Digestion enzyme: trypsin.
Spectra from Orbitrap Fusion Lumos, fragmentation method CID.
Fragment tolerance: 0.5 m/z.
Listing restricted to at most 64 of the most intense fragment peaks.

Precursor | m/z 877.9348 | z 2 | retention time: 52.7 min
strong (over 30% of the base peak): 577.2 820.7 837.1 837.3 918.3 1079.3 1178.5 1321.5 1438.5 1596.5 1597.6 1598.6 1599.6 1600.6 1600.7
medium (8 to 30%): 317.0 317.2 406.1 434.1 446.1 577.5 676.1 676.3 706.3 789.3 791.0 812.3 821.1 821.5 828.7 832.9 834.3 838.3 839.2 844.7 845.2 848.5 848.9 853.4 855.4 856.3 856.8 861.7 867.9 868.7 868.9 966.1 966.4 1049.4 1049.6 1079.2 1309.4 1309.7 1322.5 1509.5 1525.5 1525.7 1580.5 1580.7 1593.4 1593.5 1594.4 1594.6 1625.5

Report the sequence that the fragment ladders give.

The precursor ion at m/z 877.9348 carries charge 2+, so its neutral mass is 1753.855 Da.

In the y series, reading runs from the C-terminus and begins at water plus a proton (19.018):
y 317.0: +298.0 = a gap that this step does not resolve
y 446.1: +129.1 = E
y 577.2: +131.1 = M
y 706.3: +129.1 = E
y 837.3: +131.0 = M
y 966.1: +128.8 = E
y 1079.3: +113.2 = L/I
y 1321.5: +242.2 = a gap, perhaps E + L/I, or N + Q
Last y -> MH+ (whole peptide): 433.4 = E with the terminal +304.21

Beginning at a proton (1.007), read the b ions from the N-terminus:
b1 434.1: +433.1 = E with the terminal +304.21
b 676.1: +242.0 = a gap, perhaps E + L/I, or N + Q
b 789.3: +113.2 = L/I
b 918.3: +129.0 = E
b 1049.4: +131.1 = M
b 1178.5: +129.1 = E
b 1309.4: +130.9 = M
b 1438.5: +129.1 = E
b 1509.5: +71.0 = A
b 1580.5: +71.0 = A
From the final b ion to the whole peptide (MH+ minus water): 156.4 = R

Reading, N- to C-terminus: [TMTpro]-E[242.0]LEMEMEAAR (unresolved stretches are given as masses). L stands for leucine or isoleucine, which have the same mass.

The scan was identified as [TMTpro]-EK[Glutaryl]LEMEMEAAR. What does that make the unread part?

Gap 242.0 -> K[Glutaryl] (242.127)
The peptide's calculated mass is 1753.855 Da.

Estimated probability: 90%
Ion assignments:
ion	m/z
y3	317.0
a1	406.1
b1	434.1
y4	446.1
y5	577.2
b2	676.1
y6	706.3
b3	789.3
y7	837.3
y7 M+1	838.3
prec-H2O++	868.7
b4	918.3
y8	966.1
b5	1049.4
y9	1079.3
b6	1178.5
b7	1309.4
y10	1321.5
y10 M+1	1322.5
b8	1438.5
b9	1509.5
b10	1580.5